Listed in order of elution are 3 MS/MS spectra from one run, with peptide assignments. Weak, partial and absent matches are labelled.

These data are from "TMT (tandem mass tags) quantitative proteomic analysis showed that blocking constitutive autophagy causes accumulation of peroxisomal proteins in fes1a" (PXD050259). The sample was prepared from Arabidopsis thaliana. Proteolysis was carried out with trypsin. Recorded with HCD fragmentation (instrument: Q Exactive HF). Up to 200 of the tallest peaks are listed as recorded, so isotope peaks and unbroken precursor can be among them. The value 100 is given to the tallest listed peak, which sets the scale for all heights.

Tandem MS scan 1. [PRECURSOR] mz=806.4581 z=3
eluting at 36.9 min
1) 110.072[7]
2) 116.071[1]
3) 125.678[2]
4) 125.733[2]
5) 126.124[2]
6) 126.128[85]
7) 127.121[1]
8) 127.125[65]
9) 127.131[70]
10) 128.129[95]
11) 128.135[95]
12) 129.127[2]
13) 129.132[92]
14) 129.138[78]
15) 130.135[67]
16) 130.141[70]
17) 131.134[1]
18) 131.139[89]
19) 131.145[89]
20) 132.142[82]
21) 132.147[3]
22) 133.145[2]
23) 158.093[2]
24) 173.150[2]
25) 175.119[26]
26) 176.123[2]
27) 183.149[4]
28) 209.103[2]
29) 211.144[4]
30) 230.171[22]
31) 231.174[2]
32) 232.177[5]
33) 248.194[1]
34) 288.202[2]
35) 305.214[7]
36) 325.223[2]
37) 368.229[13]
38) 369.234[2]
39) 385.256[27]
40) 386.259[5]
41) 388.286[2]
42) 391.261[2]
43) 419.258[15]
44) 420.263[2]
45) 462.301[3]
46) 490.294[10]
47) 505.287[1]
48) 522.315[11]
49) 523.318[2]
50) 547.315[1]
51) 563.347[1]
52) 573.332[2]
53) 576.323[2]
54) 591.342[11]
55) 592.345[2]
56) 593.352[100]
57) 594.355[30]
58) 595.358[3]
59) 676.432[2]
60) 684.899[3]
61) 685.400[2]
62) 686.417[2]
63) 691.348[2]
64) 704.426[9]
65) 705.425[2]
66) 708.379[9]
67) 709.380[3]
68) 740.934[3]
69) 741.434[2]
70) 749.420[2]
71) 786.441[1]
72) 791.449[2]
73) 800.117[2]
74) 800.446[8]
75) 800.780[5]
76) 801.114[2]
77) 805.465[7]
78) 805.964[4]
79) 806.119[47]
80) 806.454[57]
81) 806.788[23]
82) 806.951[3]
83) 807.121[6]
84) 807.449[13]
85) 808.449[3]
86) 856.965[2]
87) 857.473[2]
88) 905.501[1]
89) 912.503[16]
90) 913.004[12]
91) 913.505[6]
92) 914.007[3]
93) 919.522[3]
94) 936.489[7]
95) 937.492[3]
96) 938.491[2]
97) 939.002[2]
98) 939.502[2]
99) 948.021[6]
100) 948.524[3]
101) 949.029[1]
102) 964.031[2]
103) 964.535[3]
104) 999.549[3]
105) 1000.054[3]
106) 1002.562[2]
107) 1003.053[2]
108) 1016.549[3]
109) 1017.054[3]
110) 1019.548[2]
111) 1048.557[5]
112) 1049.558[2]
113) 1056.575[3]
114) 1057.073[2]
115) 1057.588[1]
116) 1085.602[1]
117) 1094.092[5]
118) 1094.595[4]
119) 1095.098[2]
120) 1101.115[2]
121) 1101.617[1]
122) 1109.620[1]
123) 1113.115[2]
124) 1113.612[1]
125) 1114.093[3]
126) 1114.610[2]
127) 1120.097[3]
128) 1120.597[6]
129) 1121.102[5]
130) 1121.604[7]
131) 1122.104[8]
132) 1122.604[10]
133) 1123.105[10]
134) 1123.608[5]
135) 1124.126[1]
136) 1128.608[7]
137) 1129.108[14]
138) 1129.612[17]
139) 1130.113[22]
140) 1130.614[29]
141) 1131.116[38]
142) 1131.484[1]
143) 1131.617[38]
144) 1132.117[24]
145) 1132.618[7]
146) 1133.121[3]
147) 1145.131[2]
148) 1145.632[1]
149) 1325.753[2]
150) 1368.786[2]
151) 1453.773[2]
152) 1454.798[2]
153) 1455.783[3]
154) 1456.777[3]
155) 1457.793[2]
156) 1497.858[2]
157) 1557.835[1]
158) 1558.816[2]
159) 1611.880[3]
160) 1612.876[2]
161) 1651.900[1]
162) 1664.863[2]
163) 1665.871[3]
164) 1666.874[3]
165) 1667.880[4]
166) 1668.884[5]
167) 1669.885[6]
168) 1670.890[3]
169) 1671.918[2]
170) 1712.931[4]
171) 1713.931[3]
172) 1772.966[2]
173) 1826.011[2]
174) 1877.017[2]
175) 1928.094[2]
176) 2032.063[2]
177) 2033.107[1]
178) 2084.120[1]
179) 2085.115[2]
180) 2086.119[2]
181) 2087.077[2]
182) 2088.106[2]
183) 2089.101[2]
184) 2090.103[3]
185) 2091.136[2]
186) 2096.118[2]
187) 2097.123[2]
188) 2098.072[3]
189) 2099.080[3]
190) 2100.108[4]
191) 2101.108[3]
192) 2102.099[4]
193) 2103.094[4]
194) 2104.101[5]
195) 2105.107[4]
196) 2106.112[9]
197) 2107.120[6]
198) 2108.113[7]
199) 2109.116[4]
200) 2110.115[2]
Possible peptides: {"(tmtpro)-NATLTNEK(tmtpro)EVDAHPIR as its M+1 isotope": "leaning", "(tmtpro)-NATLTNEK(tmtpro)EVDAHPLR as its M+1 isotope": "doubtful"}
The sequence fits with Ile and with Leu.
Precursor neutral mass: 2416.352 Da (M+1 peak)
Ions assigned (first sequence):
175.119 → y(1)
288.202 → y(2)
385.256 → y(3)
522.315 → y(4)
593.352 → y(5)
708.379 → y(6)
936.489 → y(8)
1368.786 → y(9)
684.899 → y(9)++
749.420 → y(10)++
1611.880 → y(11)
1712.931 → y(12)
856.965 → y(12)++
1826.011 → y(13)
964.031 → y(14)++
999.549 → y(15)++
419.258 → b(1)
490.294 → b(2)
591.342 → b(3)
704.426 → b(4)
919.522 → b(6)
1048.557 → b(7)
740.934 → b(8)++
912.503 → b(11)++
948.021 → b(12)++
1016.549 → b(13)++
158.093 → y(1)-NH3
368.229 → y(3)-NH3
505.287 → y(4)-NH3
576.323 → y(5)-NH3
691.348 → y(6)-NH3
573.332 → b(3)-H2O
686.417 → b(4)-H2O
1877.017 → b(12)-H2O
1113.115 → b(15)-NH3++
391.261 → a(1)
462.301 → a(2)
563.347 → a(3)
676.432 → a(4)
800.117 → p-H2O+++
800.446 → p-NH3+++
806.119 → p+++
183.149 → internal PI-CO
209.103 → internal AH
211.144 → internal PI
110.072 → imm. H
305.214 → intact tag
126.124 → reporter ion
126.128 → reporter ion
127.121 → reporter ion
127.125 → reporter ion
127.131 → reporter ion
128.129 → reporter ion
128.135 → reporter ion
129.127 → reporter ion
129.132 → reporter ion
129.138 → reporter ion
130.135 → reporter ion
130.141 → reporter ion
131.134 → reporter ion
131.139 → reporter ion
131.145 → reporter ion
132.142 → reporter ion
132.147 → reporter ion
133.145 → reporter ion
176.123 → y(1) 13C
369.234 → y(3)-NH3 13C
386.259 → y(3) 13C
420.263 → b(1) 13C
523.318 → y(4) 13C
592.345 → b(3) 13C
594.355 → y(5) 13C
595.358 → y(5) 13C2
685.400 → y(9)++ 13C
705.425 → b(4) 13C
709.380 → y(6) 13C
741.434 → b(8)++ 13C
800.780 → p-NH3+++ 13C
801.114 → p-NH3+++ 13C2
806.454 → p+++ 13C
806.788 → p+++ 13C2
807.121 → p+++ 13C3
857.473 → y(12)++ 13C
913.004 → b(11)++ 13C
913.505 → b(11)++ 13C2
914.007 → b(11)++ 13C3
937.492 → y(8) 13C
938.491 → y(8) 13C2
939.502 → y(8) 13C3
948.524 → b(12)++ 13C
949.029 → b(12)++ 13C2
964.535 → y(14)++ 13C
1000.054 → y(15)++ 13C
1017.054 → b(13)++ 13C
1049.558 → b(7) 13C
1113.612 → b(15)-NH3++ 13C
1612.876 → y(11) 13C
1713.931 → y(12) 13C

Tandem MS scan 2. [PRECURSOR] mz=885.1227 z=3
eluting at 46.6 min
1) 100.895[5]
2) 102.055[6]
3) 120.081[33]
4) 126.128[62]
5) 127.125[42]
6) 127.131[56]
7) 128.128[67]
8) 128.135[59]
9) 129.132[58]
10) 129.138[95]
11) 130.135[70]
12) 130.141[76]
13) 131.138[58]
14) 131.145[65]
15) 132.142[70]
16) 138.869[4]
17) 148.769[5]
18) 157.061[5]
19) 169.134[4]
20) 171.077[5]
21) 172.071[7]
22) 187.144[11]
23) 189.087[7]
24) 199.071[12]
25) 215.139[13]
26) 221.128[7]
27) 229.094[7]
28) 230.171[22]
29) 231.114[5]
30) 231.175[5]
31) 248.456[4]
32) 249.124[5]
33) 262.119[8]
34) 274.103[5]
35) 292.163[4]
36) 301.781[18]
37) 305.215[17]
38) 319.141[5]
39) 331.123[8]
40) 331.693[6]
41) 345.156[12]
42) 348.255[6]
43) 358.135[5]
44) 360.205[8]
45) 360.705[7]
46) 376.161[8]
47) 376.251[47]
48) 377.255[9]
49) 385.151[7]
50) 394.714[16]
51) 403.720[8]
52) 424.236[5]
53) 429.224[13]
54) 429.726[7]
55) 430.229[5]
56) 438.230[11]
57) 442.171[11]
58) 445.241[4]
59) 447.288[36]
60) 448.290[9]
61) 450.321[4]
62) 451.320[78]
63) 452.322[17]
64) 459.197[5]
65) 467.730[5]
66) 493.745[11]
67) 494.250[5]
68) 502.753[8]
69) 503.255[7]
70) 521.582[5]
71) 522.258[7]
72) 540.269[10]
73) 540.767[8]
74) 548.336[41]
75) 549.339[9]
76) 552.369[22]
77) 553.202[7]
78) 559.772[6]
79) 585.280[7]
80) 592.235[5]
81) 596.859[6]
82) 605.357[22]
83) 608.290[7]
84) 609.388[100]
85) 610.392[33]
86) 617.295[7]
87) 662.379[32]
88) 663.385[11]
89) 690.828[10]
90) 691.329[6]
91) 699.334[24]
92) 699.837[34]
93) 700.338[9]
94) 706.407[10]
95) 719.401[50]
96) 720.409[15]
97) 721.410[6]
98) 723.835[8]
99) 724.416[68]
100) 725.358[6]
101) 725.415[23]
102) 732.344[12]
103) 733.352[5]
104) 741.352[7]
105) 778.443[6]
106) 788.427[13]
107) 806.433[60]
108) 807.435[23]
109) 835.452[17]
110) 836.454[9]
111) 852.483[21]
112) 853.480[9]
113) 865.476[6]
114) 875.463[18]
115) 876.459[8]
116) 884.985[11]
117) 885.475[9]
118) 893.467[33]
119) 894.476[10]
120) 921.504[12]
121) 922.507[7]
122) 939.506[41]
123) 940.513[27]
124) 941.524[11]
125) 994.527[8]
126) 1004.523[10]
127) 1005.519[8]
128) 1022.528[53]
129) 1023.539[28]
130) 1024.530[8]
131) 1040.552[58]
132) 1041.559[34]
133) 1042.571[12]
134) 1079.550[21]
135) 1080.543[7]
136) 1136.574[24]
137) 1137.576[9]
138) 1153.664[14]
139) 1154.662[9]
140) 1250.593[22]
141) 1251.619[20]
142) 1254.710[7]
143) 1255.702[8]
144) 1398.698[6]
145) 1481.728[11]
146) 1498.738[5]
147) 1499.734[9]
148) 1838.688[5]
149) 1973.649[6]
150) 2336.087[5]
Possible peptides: {"(tmtpro)-AATGGGSSEGGNFTITSQDGTK(tmtpro) as its M+2 isotope": "confident"}
Intensity explained: 72%
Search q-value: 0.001
Precursor neutral mass: 2652.346 Da (M+2 peak)
Order taken from the database: E9-N12, F13-I15, S17-Q18
Ions assigned:
451.320 → y(1)
552.369 → y(2)
609.388 → y(3)
724.416 → y(4)
939.506 → y(6)
1040.552 → y(7)
376.251 → b(1)
447.288 → b(2)
548.336 → b(3)
605.357 → b(4)
662.379 → b(5)
719.401 → b(6)
806.433 → b(7)
893.467 → b(8)
1250.593 → b(12)
706.407 → y(4)-H2O
835.452 → y(5)-NH3
921.504 → y(6)-H2O
788.427 → b(7)-H2O
875.463 → b(8)-H2O
348.255 → a(1)
778.443 → a(7)
865.476 → a(8)
171.077 → internal TS-H2O
172.071 → internal GN
187.144 → internal TI-CO
189.087 → internal TS
215.139 → internal TI
221.128 → internal FT-CO
229.094 → internal GGN
231.114 → internal FT-H2O
249.124 → internal FT
262.119 → internal NF
274.103 → internal SEG
319.141 → internal GNF
331.123 → internal SQD
358.135 → internal EGGN
376.161 → internal GGNF
430.229 → internal ITSQ
102.055 → imm. E
120.081 → imm. F
305.215 → intact tag
126.128 → reporter ion
127.125 → reporter ion
127.131 → reporter ion
128.128 → reporter ion
128.135 → reporter ion
129.132 → reporter ion
129.138 → reporter ion
130.135 → reporter ion
130.141 → reporter ion
131.138 → reporter ion
131.145 → reporter ion
132.142 → reporter ion
377.255 → b(1) 13C
448.290 → b(2) 13C
452.322 → y(1) 13C
549.339 → b(3) 13C
610.392 → y(3) 13C
663.385 → b(5) 13C
720.409 → b(6) 13C
721.410 → b(6) 13C2
725.415 → y(4) 13C
807.435 → b(7) 13C
836.454 → y(5)-NH3 13C
876.459 → b(8)-H2O 13C
894.476 → b(8) 13C
922.507 → y(6)-H2O 13C
940.513 → y(6) 13C
941.524 → y(6) 13C2
1041.559 → y(7) 13C
1042.571 → y(7) 13C2

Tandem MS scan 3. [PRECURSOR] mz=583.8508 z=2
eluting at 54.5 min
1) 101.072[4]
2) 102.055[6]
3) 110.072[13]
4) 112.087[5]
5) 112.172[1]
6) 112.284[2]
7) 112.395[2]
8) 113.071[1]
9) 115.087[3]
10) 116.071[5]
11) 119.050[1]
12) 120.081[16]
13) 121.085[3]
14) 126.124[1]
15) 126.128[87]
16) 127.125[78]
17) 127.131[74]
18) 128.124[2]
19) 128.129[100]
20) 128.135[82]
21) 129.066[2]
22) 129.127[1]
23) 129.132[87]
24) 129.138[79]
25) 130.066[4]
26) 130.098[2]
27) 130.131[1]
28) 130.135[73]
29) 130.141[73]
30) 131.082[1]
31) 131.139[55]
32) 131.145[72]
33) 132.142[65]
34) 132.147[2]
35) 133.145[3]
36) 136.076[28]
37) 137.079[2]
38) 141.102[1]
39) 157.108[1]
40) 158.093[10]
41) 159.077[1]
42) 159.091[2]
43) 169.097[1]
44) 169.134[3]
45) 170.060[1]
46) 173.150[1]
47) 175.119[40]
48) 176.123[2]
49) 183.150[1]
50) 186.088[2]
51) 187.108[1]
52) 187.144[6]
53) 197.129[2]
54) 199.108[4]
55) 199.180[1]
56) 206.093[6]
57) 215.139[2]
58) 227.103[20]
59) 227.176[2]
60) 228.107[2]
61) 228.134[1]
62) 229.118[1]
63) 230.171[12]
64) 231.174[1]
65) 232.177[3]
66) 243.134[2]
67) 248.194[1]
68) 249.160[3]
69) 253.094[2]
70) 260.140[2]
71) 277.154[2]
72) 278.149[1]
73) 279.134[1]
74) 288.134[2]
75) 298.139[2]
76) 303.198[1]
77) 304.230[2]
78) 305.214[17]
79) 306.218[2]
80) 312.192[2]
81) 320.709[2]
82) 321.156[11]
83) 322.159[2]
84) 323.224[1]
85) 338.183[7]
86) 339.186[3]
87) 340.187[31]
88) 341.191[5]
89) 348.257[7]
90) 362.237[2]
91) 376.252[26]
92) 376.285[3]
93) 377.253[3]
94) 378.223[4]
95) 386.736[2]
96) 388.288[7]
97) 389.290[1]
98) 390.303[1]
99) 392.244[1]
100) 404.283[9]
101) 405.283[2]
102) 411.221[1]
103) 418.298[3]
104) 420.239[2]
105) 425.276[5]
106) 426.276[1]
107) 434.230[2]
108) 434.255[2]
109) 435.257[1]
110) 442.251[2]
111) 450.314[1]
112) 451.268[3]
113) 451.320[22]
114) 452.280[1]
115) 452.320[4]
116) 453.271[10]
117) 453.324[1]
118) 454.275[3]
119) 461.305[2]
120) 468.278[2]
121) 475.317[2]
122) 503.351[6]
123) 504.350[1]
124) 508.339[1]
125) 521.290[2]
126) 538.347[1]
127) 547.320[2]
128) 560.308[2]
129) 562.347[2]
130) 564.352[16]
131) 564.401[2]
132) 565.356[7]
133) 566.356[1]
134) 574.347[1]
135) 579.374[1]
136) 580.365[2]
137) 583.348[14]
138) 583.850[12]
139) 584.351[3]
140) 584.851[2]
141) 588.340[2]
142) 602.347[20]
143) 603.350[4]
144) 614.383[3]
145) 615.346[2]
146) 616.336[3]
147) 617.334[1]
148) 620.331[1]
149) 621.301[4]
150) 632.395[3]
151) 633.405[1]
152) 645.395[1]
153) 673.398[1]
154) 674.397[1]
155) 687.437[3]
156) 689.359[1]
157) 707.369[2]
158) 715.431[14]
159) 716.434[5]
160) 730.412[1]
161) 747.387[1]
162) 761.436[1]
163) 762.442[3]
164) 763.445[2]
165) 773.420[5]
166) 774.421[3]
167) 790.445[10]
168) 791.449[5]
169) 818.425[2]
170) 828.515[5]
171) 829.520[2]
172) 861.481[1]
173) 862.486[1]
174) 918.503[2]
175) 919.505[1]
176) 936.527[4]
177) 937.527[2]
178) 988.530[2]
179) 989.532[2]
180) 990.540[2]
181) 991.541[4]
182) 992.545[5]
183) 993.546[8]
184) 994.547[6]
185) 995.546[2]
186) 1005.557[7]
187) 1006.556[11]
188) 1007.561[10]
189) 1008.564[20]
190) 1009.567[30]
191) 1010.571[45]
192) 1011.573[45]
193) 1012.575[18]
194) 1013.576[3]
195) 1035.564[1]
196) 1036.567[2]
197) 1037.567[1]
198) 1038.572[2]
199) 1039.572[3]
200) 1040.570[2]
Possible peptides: {"(tmtpro)-APELLYR as its M+1 isotope": "fairly confident"}
Intensity explained: 70%
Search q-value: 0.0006
Precursor neutral mass: 1165.687 Da (M+1 peak)
Order taken from the database: P2-E3
Ions assigned:
175.119 → y(1)
338.183 → y(2)
451.268 → y(3)
564.352 → y(4)
790.445 → y(6)
376.252 → b(1)
602.347 → b(3)
715.431 → b(4)
828.515 → b(5)
157.108 → y(1)-H2O
158.093 → y(1)-NH3
321.156 → y(2)-NH3
547.320 → y(4)-NH3
773.420 → y(6)-NH3
348.257 → a(1)
687.437 → a(4)
574.347 → p-H2O++
583.348 → p++
340.187 → internal PEL
453.271 → internal PELL
616.336 → internal PELLY
102.055 → imm. E
112.087 → imm. R-NH3
136.076 → imm. Y
305.214 → intact tag
126.124 → reporter ion
126.128 → reporter ion
127.125 → reporter ion
127.131 → reporter ion
128.124 → reporter ion
128.129 → reporter ion
128.135 → reporter ion
129.127 → reporter ion
129.132 → reporter ion
129.138 → reporter ion
130.131 → reporter ion
130.135 → reporter ion
130.141 → reporter ion
131.139 → reporter ion
131.145 → reporter ion
132.142 → reporter ion
132.147 → reporter ion
133.145 → reporter ion
137.079 → imm. Y 13C
176.123 → y(1) 13C
306.218 → intact tag 13C
322.159 → y(2)-NH3 13C
339.186 → y(2) 13C
341.191 → internal PEL 13C
377.253 → b(1) 13C
454.275 → internal PELL 13C
565.356 → y(4) 13C
566.356 → y(4) 13C2
583.850 → p++ 13C
584.351 → p++ 13C2
584.851 → p++ 13C3
603.350 → b(3) 13C
617.334 → internal PELLY 13C
716.434 → b(4) 13C
774.421 → y(6)-NH3 13C
791.449 → y(6) 13C
829.520 → b(5) 13C